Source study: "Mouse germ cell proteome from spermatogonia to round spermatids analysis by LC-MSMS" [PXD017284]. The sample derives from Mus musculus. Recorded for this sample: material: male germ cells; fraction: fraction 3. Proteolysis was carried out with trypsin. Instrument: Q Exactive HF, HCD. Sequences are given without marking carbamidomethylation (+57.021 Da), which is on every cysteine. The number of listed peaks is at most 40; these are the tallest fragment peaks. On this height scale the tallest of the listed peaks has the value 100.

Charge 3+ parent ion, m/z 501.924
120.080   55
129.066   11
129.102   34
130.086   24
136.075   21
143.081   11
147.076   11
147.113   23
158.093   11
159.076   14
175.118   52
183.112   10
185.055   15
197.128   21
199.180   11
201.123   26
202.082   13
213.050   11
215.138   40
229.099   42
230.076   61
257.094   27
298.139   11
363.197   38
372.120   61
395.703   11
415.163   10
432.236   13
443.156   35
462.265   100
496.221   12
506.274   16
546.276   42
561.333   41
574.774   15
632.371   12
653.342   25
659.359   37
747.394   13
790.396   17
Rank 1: EIISAAEHFSMIR (60%) or EILSAAEHFSMIR (30%)
Precursor neutral mass: 1502.750 Da
Annotation (top candidate): 120.080: imm F; 158.093: y1-NH3+; 175.118: y1+; 215.138: a2+; 395.703: y6++; 506.274: y4+; 574.774: y10++; 653.342: y5+; 790.396: y6+